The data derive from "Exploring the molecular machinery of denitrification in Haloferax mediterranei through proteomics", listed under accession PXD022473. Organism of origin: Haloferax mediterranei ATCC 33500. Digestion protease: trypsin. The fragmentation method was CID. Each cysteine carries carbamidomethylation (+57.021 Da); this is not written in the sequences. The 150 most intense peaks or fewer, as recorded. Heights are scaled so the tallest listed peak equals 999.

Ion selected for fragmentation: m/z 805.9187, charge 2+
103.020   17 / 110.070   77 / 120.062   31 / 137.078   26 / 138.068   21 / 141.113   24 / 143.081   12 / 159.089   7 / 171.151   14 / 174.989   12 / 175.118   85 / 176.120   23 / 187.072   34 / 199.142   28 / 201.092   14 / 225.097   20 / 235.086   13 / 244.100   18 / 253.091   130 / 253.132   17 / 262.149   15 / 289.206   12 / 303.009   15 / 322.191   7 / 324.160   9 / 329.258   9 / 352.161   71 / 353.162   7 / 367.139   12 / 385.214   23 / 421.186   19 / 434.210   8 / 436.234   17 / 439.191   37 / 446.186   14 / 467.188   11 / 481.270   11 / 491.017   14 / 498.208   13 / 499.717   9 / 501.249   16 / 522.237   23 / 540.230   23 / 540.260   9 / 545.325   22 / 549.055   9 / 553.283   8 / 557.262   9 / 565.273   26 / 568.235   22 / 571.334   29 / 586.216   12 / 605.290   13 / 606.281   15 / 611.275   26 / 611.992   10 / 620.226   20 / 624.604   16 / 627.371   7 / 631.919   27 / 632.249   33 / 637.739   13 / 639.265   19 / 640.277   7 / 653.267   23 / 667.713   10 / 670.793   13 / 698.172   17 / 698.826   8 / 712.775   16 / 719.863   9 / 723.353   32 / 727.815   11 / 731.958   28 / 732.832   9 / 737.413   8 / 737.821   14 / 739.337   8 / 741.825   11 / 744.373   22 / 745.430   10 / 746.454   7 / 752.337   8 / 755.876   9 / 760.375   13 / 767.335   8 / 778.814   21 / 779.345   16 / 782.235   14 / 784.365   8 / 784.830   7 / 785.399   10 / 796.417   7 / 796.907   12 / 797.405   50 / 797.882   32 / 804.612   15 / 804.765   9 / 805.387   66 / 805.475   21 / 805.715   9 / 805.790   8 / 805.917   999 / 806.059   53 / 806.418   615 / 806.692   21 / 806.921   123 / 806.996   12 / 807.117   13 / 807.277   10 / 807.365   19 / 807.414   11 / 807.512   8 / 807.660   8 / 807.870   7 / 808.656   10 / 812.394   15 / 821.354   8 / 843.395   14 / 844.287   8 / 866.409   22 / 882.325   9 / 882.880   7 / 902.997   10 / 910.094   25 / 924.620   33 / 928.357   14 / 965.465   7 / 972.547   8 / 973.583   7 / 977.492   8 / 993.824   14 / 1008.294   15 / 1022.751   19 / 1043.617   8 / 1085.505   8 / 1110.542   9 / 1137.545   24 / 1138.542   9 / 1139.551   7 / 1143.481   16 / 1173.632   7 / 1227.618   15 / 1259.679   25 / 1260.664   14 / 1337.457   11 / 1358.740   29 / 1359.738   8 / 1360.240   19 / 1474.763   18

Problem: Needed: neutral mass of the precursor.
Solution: It comes to 1609.823 Da, via (m/z − 1.00728) × 2.

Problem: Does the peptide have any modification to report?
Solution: Nope.

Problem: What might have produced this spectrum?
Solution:
- HDVSEAQVSLAWIR: very high, 99%

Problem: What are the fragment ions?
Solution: 110.070 Imm-H | 159.089 Imm-W | 175.118 y1+ | 176.120 y1+ M+1 | 225.097 a2+ | 235.086 b2-H2O+ | 253.091 b2+ | 324.160 a3+ | 352.161 b3+ | 353.162 b3+ M+1 | 421.186 b4-H2O+ | 439.191 b4+ | 545.325 y4+ | 568.235 b5+ | 611.275 a6+ | 639.265 b6+ | 739.337 a7+ | 745.430 y6+ | 767.335 b7+ | 796.907 prec-H2O++ | 797.405 prec-NH3++ | 805.917 prec++ | 806.418 prec++ M+1 | 806.921 prec++ M+2 | 866.409 b8+ | 972.547 y8+ | 1043.617 y9+ | 1137.545 b11+ | 1138.542 b11+ M+1 | 1139.551 b11+ M+2 | 1259.679 y11+ | 1358.740 y12+ | 1359.738 y12+ M+1